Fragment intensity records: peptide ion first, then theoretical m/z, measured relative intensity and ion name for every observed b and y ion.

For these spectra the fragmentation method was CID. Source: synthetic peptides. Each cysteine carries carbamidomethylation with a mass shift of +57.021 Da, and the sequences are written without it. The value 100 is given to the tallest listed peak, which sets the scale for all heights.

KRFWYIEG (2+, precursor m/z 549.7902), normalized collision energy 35
(205.082,10) <y2>
(285.203,6) <b2>
(318.166,8) <y3>
(391.211,4) <b5²⁺>
(432.272,13) <b3>
(447.753,65) <b6²⁺>
(481.229,9) <y4>
(485.743,4) <y7²⁺>
(512.274,100) <b7²⁺>
(618.351,24) <b4>
(667.309,2) <y5>
(781.414,34) <b5>
(814.377,2) <y6>
(894.498,90) <b6>
(970.478,4) <y7>

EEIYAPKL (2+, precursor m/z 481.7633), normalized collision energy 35
(259.092,5) <b2>
(260.197,5) <y2>
(352.721,14) <y6²⁺>
(357.250,90) <y3>
(372.177,4) <b3>
(416.216,6) <b7²⁺>
(417.242,2) <y7²⁺>
(428.287,100) <y4>
(535.240,2) <b4>
(591.350,41) <y5>
(606.277,2) <b5>
(704.434,11) <y6>
(831.425,2) <b7>

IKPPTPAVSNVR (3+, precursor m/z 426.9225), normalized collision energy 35
(238.135,3) <y4²⁺>
(242.186,14) <b2>
(269.173,4) <b5²⁺>
(274.187,3) <y2>
(287.669,10) <y5²⁺>
(317.700,6) <b6²⁺>
(339.239,2) <b3>
(353.218,24) <b7²⁺>
(371.714,100) <y7²⁺>
(388.230,13) <y3>
(402.753,29) <b8²⁺>
(446.269,2) <b9²⁺>
(475.262,40) <y4>
(503.290,2) <b10²⁺>
(519.291,62) <y10²⁺>
(537.340,22) <b5>
(574.331,30) <y5>
(583.338,17) <y11²⁺>
(645.368,7) <y6>
(705.429,8) <b7>
(742.421,5) <y7>
(804.498,2) <b8>

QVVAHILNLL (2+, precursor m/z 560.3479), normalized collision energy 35
(228.134,30) <b2>
(245.186,28) <y2>
(324.695,4) <b6²⁺>
(327.203,4) <b3>
(359.229,26) <y3>
(381.237,4) <b7²⁺>
(397.250,2) <y7²⁺>
(438.259,48) <b8²⁺>
(446.784,9) <y8²⁺>
(472.313,35) <y4>
(494.801,100) <b9²⁺>
(535.299,4) <b5>
(585.397,4) <y5>
(648.383,11) <b6>
(722.456,7) <y6>
(761.467,46) <b7>
(793.493,20) <y7>
(875.510,43) <b8>
(892.561,43) <y8>
(988.594,7) <b9>

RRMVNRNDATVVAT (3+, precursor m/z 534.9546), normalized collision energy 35
(191.103,5) <y2>
(272.163,5) <b4²⁺>
(407.235,5) <b6²⁺>
(464.256,5) <b7²⁺>
(521.770,36) <b8²⁺>
(543.318,5) <b4>
(561.324,2) <y6>
(657.361,39) <b5>
(676.351,5) <y7>
(706.881,66) <b12²⁺>
(742.399,100) <b13²⁺>

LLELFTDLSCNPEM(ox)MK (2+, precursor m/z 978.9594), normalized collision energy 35
(356.218,7) <b3>
(425.189,12) <y3>
(469.302,7) <b4>
(554.231,2) <y4>
(563.240,1) <y9²⁺>
(616.370,13) <b5>
(620.754,5) <y10²⁺>
(651.284,79) <y5>
(671.278,3) <y11²⁺>
(717.418,10) <b6>
(744.812,2) <y12²⁺>
(765.327,41) <y6>
(801.354,10) <y13²⁺>
(832.445,31) <b7>
(865.875,13) <y14²⁺>
(922.417,13) <y15²⁺>
(925.358,72) <y7>
(945.529,43) <b8>
(1012.390,100) <y8>
(1032.561,20) <b9>
(1125.474,33) <y9>
(1192.592,14) <b10>
(1240.501,32) <y10>
(1306.635,33) <b11>
(1341.548,56) <y11>
(1403.688,3) <b12>
(1488.617,25) <y12>
(1532.730,10) <b13>
(1601.701,6) <y13>
(1679.766,12) <b14>
(1730.743,1) <y14>
(1810.806,10) <b15>

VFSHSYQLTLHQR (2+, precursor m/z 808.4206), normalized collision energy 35
(303.178,12) <y2>
(361.169,4) <b6²⁺>
(425.198,8) <b7²⁺>
(440.236,46) <y3>
(448.259,4) <y7²⁺>
(471.235,12) <b4>
(529.791,4) <y8²⁺>
(532.264,8) <b9²⁺>
(553.320,38) <y4>
(558.267,23) <b5>
(641.836,73) <y10²⁺>
(654.368,65) <y5>
(685.352,73) <y11²⁺>
(721.330,15) <b6>
(758.886,50) <y12²⁺>
(767.452,58) <y6>
(849.389,31) <b7>
(895.511,62) <y7>
(962.473,31) <b8>
(1058.574,81) <y8>
(1063.521,8) <b9>
(1145.606,100) <y9>
(1176.605,27) <b10>
(1313.664,15) <b11>
(1369.697,12) <y11>
(1441.722,19) <b12>

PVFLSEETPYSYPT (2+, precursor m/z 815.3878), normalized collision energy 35
(344.197,1) <b3>
(380.182,9) <y3>
(457.281,3) <b4>
(467.214,3) <y4>
(544.313,3) <b5>
(673.356,4) <b6>
(727.330,54) <y6>
(802.398,11) <b7>
(828.377,11) <y7>
(903.446,54) <b8>
(957.420,3) <y8>
(1000.499,1) <b9>
(1086.463,2) <y9>
(1163.562,15) <b10>
(1173.495,4) <y10>
(1250.594,18) <b11>
(1286.579,1) <y11>
(1413.657,100) <b12>

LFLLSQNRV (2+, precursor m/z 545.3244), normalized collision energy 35
(261.160,17) <b2>
(274.187,3) <y2>
(358.706,1) <y6²⁺>
(374.244,40) <b3>
(388.230,14) <y3>
(415.248,10) <y7²⁺>
(486.785,100) <b8²⁺>
(487.328,42) <b4>
(488.782,11) <y8²⁺>
(516.289,18) <y4>
(574.360,5) <b5>
(603.321,74) <y5>
(702.419,6) <b6>
(716.405,41) <y6>
(816.461,2) <b7>
(829.489,17) <y7>
(972.562,5) <b8>
(976.557,1) <y8>

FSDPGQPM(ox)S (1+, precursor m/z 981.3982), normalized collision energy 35
(350.135,19) <b3>
(632.267,100) <b6>
(729.320,2) <b7>
(747.298,10) <y7>
(876.356,10) <b8>

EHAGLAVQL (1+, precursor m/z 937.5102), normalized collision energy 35
(359.229,2) <y3>
(395.167,1) <b4>
(508.251,14) <b5>
(543.350,3) <y5>
(579.289,40) <b6>
(600.372,6) <y6>
(671.409,15) <y7>
(678.357,100) <b7>
(806.416,75) <b8>
(808.468,4) <y8>

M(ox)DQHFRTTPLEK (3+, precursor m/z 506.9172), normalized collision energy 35
(263.070,2) <b2>
(276.155,1) <y2>
(391.128,2) <b3>
(416.182,3) <b6²⁺>
(422.748,7) <y7²⁺>
(466.706,4) <b7²⁺>
(486.292,100) <y4>
(496.282,16) <y8²⁺>
(517.230,2) <b8²⁺>
(528.187,2) <b4>
(564.812,9) <y9²⁺>
(565.756,7) <b9²⁺>
(622.298,9) <b10²⁺>
(628.841,15) <y10²⁺>
(675.255,2) <b5>
(686.354,26) <y11²⁺>
(688.388,2) <y6>
(1033.452,2) <b8>

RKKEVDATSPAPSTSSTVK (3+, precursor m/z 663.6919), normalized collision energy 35
(321.208,1) <b5²⁺>
(378.722,6) <b6²⁺>
(403.716,23) <y8²⁺>
(413.298,2) <b3>
(414.240,9) <b7²⁺>
(434.261,2) <y4>
(439.235,2) <y9²⁺>
(464.764,20) <b8²⁺>
(487.761,32) <y10²⁺>
(508.280,100) <b9²⁺>
(521.293,2) <y5>
(531.277,13) <y11²⁺>
(542.341,3) <b4>
(556.807,6) <b10²⁺>
(581.801,2) <y12²⁺>
(592.325,53) <b11²⁺>
(617.320,1) <y13²⁺>
(622.341,4) <y6>
(640.852,6) <b12²⁺>
(641.409,10) <b5>
(684.367,1) <b13²⁺>
(709.373,4) <y7>
(756.436,4) <b6>
(778.407,1) <b15²⁺>
(806.425,65) <y8>
(827.473,5) <b7>
(852.936,1) <y17²⁺>
(872.447,3) <b17²⁺>
(877.463,9) <y9>
(921.981,8) <b18²⁺>
(928.521,7) <b8>
(974.515,77) <y10>
(1015.553,16) <b9>
(1061.547,12) <y11>
(1162.595,3) <y12>
(1183.643,3) <b11>
(1233.632,2) <y13>